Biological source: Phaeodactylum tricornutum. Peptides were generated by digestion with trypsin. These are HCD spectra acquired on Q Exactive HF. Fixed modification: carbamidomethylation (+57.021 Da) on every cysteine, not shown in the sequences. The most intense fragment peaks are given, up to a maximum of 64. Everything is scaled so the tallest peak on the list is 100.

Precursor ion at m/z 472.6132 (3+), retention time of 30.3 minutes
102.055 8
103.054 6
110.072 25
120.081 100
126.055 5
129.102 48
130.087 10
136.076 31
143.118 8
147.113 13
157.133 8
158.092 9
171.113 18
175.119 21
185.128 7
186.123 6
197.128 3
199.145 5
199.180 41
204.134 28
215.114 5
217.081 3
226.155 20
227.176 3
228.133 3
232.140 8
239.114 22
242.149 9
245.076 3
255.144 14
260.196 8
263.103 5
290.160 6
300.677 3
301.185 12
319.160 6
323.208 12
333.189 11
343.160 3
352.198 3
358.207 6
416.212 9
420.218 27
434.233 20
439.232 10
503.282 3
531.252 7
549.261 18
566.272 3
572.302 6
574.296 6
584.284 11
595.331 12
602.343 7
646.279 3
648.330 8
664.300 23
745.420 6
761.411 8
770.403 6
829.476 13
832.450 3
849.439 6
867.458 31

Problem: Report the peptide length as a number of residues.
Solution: 14 amino acid residues.

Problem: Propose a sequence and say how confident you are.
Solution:
  IIPPKPPTVGPN[+0.9840]GK: secure, 99%

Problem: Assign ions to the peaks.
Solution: 129.102 -> y1-H2O; 130.087 -> y1-NH3; 147.113 -> y1; 186.123 -> y2-H2O; 199.180 -> a2; 204.134 -> y2; 227.176 -> b2; 319.160 -> y3; 323.208 -> int(PPK); 416.212 -> y4; 434.233 -> y9^2; 572.302 -> y6; 595.331 -> y12^2; 770.403 -> y8; 849.439 -> y9-H2O; 867.458 -> y9

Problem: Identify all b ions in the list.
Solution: b2.

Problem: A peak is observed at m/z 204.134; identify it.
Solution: The ion y2 accounts for m/z 204.134: the last 2 residues (GK), charge 1+.